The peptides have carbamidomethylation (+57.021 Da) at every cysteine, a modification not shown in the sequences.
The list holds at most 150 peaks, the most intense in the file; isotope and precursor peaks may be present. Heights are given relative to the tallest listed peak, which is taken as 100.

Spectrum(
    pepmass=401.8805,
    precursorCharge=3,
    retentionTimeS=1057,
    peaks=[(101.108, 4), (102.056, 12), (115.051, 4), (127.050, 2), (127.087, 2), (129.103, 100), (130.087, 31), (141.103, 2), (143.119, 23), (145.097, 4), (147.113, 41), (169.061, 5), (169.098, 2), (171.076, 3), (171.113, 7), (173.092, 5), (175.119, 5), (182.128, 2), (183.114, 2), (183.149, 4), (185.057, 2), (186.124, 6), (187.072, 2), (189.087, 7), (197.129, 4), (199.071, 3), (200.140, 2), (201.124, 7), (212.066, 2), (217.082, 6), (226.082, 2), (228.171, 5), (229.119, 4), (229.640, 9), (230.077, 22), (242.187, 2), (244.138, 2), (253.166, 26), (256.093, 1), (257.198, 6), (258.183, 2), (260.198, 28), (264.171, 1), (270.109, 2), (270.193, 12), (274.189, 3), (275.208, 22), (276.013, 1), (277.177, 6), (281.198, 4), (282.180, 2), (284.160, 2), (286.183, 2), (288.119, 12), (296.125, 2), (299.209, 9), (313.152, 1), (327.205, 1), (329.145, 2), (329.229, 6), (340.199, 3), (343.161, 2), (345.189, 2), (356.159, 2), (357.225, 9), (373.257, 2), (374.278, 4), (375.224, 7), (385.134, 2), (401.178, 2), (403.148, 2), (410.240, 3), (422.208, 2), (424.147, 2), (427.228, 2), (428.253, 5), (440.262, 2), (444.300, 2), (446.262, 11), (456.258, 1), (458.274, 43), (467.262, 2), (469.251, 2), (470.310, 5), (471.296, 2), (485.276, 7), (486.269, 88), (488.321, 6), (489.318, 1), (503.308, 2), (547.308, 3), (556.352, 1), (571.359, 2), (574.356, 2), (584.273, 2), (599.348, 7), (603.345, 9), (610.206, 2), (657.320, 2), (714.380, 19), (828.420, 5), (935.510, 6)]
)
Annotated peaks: 147.113 y_1 | 260.198 y_2 | 375.224 y_3 | 446.262 y_4 | 547.308 y_5 | 200.140 b_2 | 299.209 b_3 | 428.253 b_4 | 485.276 b_5 | 657.320 b_7 | 129.103 y_1-H2O | 130.087 y_1-NH3 | 242.187 y_2-H2O | 182.128 b_2-H2O | 183.114 b_2-NH3 | 281.198 b_3-H2O | 282.180 b_3-NH3 | 141.103 b_3-H2O²⁺ | 410.240 b_4-H2O | 467.262 b_5-H2O | 101.108 a_1 | 230.077 GGD internal | 270.109 DTA-H2O internal | 288.119 DTA internal | 343.161 VEGG internal | 403.148 DTAD internal | 102.056 imm. E
Hits:
1. KAVEGGDTADIK | 99%
Elemental formula: C50H86N14O20; Calculated mass: 1202.6143 Da; Mass error: +4.5 ppm; Matched intensity: 41%; Cleavages seen: 9 of 11; Protein: Chaperone protein DnaK (dnaK, A0AA87TFF2); Position in protein: 567-578; Precursor neutral mass: 1202.620 Da
Probably co-isolated: LRSEIDNVKK, 3+, precursor 401.24. Ions: 270.193 b_2 | 275.208 y_2 | 357.225 b_3 | 374.278 y_3 | 486.269 b_4 | 488.321 y_4 | 599.348 b_5 | 603.345 y_5 | 714.380 b_6 | 828.420 b_7

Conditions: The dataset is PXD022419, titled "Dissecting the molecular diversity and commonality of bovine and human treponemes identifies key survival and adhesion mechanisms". Sample details: material: cell pellet. Digestion of the proteins employed trypsin. Instrument of acquisition: Q Exactive.